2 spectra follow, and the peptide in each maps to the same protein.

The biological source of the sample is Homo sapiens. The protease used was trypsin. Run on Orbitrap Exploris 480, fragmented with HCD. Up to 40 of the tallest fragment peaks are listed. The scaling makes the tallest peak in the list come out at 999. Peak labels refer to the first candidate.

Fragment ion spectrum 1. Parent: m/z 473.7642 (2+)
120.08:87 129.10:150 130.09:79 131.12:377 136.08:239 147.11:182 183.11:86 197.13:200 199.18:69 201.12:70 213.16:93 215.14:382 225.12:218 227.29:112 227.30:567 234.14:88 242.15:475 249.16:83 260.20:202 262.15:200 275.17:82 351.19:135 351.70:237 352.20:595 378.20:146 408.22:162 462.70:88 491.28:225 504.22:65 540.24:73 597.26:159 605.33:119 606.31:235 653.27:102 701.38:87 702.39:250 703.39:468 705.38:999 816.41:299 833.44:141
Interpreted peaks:
705.38: y7
242.15: b2
816.41: y8-NH3
606.31: y6
491.28: y5
225.12: b2-NH3
147.11: y1
408.22: y8-H2O 2+
129.10: y1-H2O
378.20: y4
833.44: y8
234.14: y2
130.09: y1-NH3
Assignment: LQVDLGSSK, almost certain, 99%

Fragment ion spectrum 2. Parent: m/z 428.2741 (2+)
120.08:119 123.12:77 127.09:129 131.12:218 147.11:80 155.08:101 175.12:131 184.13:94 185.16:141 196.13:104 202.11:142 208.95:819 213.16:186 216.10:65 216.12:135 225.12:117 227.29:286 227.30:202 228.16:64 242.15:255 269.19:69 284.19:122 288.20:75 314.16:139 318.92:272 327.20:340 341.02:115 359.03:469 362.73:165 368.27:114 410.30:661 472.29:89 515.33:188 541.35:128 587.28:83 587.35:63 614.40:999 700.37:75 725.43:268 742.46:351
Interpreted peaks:
614.40: y5
742.46: y6
327.20: int(VNL)
725.43: y6-NH3
242.15: b2
515.33: y4
175.12: y1
225.12: b2-NH3
288.20: y2
Assignment: IQVNLLR, almost certain, 99%

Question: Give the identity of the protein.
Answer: Lactadherin (MFGE8, Q08431).

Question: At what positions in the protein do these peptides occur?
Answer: IQVNLLR (128-134), LQVDLGSSK (289-297).

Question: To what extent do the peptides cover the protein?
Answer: They account for 16 of the protein's 387 residues (4%).